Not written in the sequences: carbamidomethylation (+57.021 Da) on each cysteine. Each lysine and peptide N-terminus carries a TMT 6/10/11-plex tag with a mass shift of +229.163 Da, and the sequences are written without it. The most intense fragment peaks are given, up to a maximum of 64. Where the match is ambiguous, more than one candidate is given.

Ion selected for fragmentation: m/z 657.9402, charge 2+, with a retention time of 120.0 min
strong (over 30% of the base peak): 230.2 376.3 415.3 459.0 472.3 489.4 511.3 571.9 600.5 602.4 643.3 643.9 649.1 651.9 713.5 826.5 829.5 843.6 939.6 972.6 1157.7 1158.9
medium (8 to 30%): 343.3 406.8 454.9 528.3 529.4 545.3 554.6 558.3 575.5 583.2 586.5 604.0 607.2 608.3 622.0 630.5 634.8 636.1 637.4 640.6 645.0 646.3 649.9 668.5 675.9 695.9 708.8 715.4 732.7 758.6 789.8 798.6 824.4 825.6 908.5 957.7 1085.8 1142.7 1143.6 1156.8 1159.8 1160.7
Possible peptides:
* LEQLILK - probable, 85%
* LEQLLIK - unlikely, 15%
Mods: only the fixed ones
Formula: C56[13C]8H113N11[15N]2O15
Precursor error: -2.3 ppm
Intensity explained: 33%
Backbone bonds with an ion: 6 of 6
Precursor neutral mass: 1313.866 Da
Residues the ladder does not order: none
Peak identities (first sequence): 376.3 is y1; 489.4 is y2; 602.4 is y3; 843.6 is y5; 972.6 is y6; 343.3 is b1; 472.3 is b2; 600.5 is b3; 713.5 is b4; 826.5 is b5; 939.6 is b6; 583.2 is b3-NH3; 798.6 is a5; 649.1 is precursor-H2O++

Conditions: This one is from Homo sapiens. Peptides were generated by digestion with trypsin. Data were collected with CID fragmentation on Orbitrap Fusion Lumos. The fragment scans are low resolution (about ±0.5 m/z).